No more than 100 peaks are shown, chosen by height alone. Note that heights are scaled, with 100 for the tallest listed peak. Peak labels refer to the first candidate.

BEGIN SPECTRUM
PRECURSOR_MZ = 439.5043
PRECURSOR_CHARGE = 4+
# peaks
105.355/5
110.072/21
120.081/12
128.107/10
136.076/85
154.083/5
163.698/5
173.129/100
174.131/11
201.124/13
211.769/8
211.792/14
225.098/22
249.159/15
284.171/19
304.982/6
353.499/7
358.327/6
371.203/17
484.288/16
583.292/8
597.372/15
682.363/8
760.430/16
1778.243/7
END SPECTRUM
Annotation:
ion	m/z
y2	284.171
y3	371.203
y4	484.288
y5	597.372
y6	760.430
b2	201.124
a2	173.129
int. SH	225.098
H immonium	110.072
F immonium	120.081
Y immonium	136.076
a2 iso1	174.131
Plausible peptides:
1. SIIGHGFAVIYLISHK: 0.90
Molecular formula: C84H131N21O20; Calculated mass: 1753.9879 Da; Cleavages seen: 6 of 15; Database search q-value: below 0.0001; Protein: DNA polymerase III PolC-type (polC, P13267); Organism: Bacillus subtilis; Observed mass: 1753.988 Da; Residues the ladder does not order: S1-I2, I3-I10, H15-K16

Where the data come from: The sample was prepared from Bacillus subtilis subsp. subtilis str. 168. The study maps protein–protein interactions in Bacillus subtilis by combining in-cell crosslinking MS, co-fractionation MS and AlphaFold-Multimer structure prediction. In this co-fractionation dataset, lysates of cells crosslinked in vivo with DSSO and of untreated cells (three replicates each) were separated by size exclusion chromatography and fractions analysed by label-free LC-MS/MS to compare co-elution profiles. Conditions of this sample: strain: 168. Digest: trypsin. The spectra were recorded on Q Exactive.